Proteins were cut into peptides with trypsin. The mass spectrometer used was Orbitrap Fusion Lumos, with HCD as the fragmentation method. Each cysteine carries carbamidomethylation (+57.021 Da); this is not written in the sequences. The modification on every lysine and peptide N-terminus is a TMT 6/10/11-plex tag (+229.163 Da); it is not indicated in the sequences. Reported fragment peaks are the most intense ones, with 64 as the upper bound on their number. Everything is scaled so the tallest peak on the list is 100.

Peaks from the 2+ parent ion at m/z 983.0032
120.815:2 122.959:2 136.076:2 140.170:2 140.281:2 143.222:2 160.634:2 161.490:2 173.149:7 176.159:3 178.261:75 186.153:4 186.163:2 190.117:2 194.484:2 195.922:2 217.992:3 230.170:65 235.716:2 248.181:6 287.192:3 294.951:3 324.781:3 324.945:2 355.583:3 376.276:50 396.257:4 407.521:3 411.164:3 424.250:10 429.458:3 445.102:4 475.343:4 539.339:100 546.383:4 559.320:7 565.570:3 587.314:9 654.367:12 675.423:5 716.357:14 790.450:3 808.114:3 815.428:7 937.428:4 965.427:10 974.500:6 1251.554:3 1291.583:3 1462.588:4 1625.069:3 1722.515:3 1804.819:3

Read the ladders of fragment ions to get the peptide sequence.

Precursor record: m/z 983.0032 | charge 2+ | neutral mass 1963.992 Da.

y ions read from the C-terminal end; the starting point is water plus a proton (19.018):
y1 376.276: +357.258 = K(+229.16)
y2 475.343: +99.067 = V
y3 546.383: +71.040 = A
y4 675.423: +129.040 = E
y5 790.450: +115.027 = D
From the end of the y ladder to the whole peptide (MH+): 1174.55 = a stretch of undetermined residues

b ladder (N-terminus first), start = proton (1.007):
b1 287.192: +286.185 = G with the terminal +229.16
b2 424.250: +137.058 = H
b3 587.314: +163.064 = Y
b4 716.357: +129.043 = E
b5 815.428: +99.071 = V

Given the precursor mass, the b ion at 815.428 and the y ion at 790.450 break bonds that are 360.13 apart: a stretch of undetermined residues

From these steps alone: GHYEV[360.13 Da]DEAVK.

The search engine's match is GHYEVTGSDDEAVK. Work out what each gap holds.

TGSD accounts for the 360.13 gap (calc. 360.128).
The whole peptide comes to 1963.989 Da, against 1963.992 measured.

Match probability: 99%
Peak annotations:
imm. Y 136.076
tag ion 230.170
b1 287.192
y1 376.276
a2 396.257
b2 424.250
y2 475.343
y3 546.383
a3 559.320
b3 587.314
y4 675.423
b4 716.357
y5 790.450
b5 815.428